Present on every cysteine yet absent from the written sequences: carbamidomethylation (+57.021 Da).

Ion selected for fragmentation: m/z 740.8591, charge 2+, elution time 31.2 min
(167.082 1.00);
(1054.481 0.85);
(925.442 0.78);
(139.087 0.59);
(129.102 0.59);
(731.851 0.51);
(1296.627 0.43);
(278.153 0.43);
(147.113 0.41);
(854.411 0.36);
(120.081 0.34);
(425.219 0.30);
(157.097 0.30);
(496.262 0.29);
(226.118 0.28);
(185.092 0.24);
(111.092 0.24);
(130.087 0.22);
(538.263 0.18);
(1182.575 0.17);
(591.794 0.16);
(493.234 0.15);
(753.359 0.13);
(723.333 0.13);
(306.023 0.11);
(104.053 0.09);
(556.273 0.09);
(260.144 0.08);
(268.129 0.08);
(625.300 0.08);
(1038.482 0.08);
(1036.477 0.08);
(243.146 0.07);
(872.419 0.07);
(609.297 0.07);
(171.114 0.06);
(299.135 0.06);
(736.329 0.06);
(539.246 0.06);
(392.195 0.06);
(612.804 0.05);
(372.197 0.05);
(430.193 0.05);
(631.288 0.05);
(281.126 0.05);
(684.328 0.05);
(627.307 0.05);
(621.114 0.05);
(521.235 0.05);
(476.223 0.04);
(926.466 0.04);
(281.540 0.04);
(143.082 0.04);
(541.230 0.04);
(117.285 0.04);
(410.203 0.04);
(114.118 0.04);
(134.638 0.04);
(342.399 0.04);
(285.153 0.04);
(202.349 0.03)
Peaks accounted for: 147.113: y1, 278.153: y2, 425.219: y3, 496.262: y4, 625.300: y5, 753.359: y6, 854.411: y7, 925.442: y8, 1054.481: y9, 1182.575: y10, 591.794: y10++, 1296.627: y11, 684.328: y12++, 185.092: b2, 299.135: b3, 556.273: b5, 627.307: b6, 493.234: b9++, 129.102: y1-H2O, 130.087: y1-NH3, 260.144: y2-H2O, 736.329: y6-NH3, 1036.477: y9-H2O, 167.082: b2-H2O, 281.126: b3-H2O, 410.203: b4-NH3, 538.263: b5-H2O, 539.246: b5-NH3, 609.297: b6-H2O, 1038.482: b10-H2O, 157.097: a2, 731.851: precursor-H2O++, 243.146: internal NK, 430.193: internal EATQ, 104.053: M immonium, 120.081: F immonium
Possible sequences: {"(ac)-AANKEATQEAFMK": "fairly confident, 90%"}
Modifications: acetylation on the N-terminus | Molecular formula: C63H101N17O22S | Intensity explained: 79% | Protein: Fructose-bisphosphate aldolase B (ALDOB, P05062) | Residues: 318-330 | Taxon: Homo sapiens | Residues the ladder does not order: none

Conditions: Biological source: Homo sapiens. Recorded for this sample: run type: fraction series; material: kidney cortex biopsy, pooled; fraction: gel slice 15. The protease here was trypsin. Data were collected on Q Exactive HF.